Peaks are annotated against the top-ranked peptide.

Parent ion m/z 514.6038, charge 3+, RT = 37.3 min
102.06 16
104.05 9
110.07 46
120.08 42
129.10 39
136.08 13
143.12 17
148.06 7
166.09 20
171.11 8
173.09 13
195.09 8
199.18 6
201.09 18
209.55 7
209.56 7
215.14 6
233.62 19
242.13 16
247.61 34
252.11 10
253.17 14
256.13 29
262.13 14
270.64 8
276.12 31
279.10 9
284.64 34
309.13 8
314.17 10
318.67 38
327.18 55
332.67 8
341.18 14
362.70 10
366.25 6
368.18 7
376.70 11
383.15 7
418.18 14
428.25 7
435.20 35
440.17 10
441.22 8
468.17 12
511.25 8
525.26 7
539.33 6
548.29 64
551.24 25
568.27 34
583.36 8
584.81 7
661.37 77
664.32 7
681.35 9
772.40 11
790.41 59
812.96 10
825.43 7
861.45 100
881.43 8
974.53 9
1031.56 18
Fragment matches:
  148.06 y1
  279.10 y2
  435.20 y3
  548.29 y4
  661.37 y5
  790.41 y6
  861.45 y7
  974.53 y8
  1031.56 y9
  584.81 y10^2+
  511.25 b4
  256.13 b4^2+
  568.27 b5
  284.64 b5^2+
  681.35 b6
  341.18 b6^2+
  376.70 b7^2+
  881.43 b8
  441.22 b8^2+
  418.18 y3-17
  772.40 y6-18
  247.61 b4-17^2+
  551.24 b5-17
  276.12 b5-17^2+
  664.32 b6-17
  332.67 b6-17^2+
  368.18 b7-17^2+
  143.12 internal GI-28
  171.11 internal GI
  173.09 internal AE-28
  195.09 internal HG
  201.09 internal AE
  252.11 internal NH
  309.13 internal NHG
  314.17 internal IAE
  383.15 internal MNH
  440.17 internal MNHG
  102.06 immonium E
  104.05 immonium M
  110.07 immonium H
Potential peptides: {"KMNHGIAELIRME": "99%"}
Modifications: none | Precursor mass error: +2.7 ppm | Bonds covered: 10 of 12 | Measured neutral mass: 1540.790 Da | Order taken from the database: K1-N3

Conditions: Origin (species): Macrostomum lignano. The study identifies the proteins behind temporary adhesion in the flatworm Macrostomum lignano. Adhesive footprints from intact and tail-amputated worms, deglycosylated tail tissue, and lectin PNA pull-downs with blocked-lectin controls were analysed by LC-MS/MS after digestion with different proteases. Conditions of this sample: strain: DV1; material: tail tissue; extract: deglycosylated. The digestion used Lys-N. These are HCD spectra acquired on Q Exactive.